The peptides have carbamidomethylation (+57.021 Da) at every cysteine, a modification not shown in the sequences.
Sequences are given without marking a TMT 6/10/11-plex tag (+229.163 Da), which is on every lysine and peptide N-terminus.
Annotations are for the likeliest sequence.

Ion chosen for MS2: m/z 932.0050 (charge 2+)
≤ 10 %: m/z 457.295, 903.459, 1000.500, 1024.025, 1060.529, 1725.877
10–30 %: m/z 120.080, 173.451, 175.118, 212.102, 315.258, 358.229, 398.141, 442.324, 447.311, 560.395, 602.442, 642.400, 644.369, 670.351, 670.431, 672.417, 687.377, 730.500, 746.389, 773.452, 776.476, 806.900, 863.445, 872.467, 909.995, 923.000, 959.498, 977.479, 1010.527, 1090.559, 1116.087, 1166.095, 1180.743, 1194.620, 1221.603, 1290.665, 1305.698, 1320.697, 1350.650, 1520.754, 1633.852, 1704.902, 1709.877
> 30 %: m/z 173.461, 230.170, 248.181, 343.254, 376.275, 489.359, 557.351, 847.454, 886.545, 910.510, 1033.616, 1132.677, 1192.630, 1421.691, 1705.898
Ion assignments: [(175.118, "y1"), (977.479, "y9"), (1090.559, "y10"), (1221.603, "y11"), (1350.650, "y12"), (1421.691, "y13"), (1520.754, "y14"), (343.254, "b1"), (442.324, "b2"), (642.400, "b4"), (773.452, "b5"), (315.258, "a1"), (923.000, "prec-H2O 2+"), (230.170, "tag ion")]
First choice: LVAEMLCTATAIQGR (firm, 99%)
Matched intensity: 25% | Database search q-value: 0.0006

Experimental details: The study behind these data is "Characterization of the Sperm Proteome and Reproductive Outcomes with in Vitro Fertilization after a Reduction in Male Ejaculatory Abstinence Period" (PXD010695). The material is from Homo sapiens. Recorded for this sample: material: sperm from semen; clinical group: normal. Peptides were generated by digestion with trypsin. The measurements used Orbitrap Fusion as the mass spectrometer and HCD for fragmentation.